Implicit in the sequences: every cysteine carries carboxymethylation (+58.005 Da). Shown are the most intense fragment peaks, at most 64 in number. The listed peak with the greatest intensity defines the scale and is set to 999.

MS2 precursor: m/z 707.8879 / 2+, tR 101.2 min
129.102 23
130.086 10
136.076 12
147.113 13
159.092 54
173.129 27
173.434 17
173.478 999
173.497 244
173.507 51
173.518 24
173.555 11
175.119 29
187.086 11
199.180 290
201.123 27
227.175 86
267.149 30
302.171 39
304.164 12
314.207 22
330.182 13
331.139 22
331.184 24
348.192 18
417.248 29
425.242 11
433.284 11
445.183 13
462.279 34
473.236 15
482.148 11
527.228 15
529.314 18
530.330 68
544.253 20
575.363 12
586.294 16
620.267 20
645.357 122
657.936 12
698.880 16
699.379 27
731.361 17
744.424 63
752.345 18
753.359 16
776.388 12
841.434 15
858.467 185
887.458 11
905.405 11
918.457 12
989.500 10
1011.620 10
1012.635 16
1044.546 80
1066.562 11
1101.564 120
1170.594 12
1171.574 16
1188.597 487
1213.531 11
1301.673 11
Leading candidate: LISGWNVDILER
Estimated probability: 0.99
Alternative assignments: -
Chemical formula: C64H103N17O19 | Precursor error: -0.3 ppm | Share of listed intensity explained: 50% | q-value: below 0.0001 | Protein: Myomesin-3 (MYOM3, A0A4X1VZ22) | Stretches of unproven order: none
Peaks accounted for: 159.09: imm(W), 173.13: IS-28 internal, 175.12: y1, 199.18: a2, 201.12: IS internal, 227.18: b2, 304.16: y2, 314.21: b3, 331.14: SGW internal, 417.25: y3, 445.18: SGWN internal, 530.33: y4, 586.29: y10-17^2, 645.36: y5, 698.88: precursor-18^2, 699.38: precursor-17^2, 744.42: y6, 841.43: y7-17, 858.47: y7, 1044.55: y8, 1101.56: y9, 1170.59: y10-18, 1171.57: y10-17, 1188.60: y10, 1301.67: y11

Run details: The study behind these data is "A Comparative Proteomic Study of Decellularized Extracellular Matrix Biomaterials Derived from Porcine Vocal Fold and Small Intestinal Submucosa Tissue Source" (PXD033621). The analysed material came from Sus scrofa. Conditions of this sample: material: vocal fold; treatment: native (not decellularized). The digesting enzyme was trypsin. Note that the instrument was Orbitrap Fusion.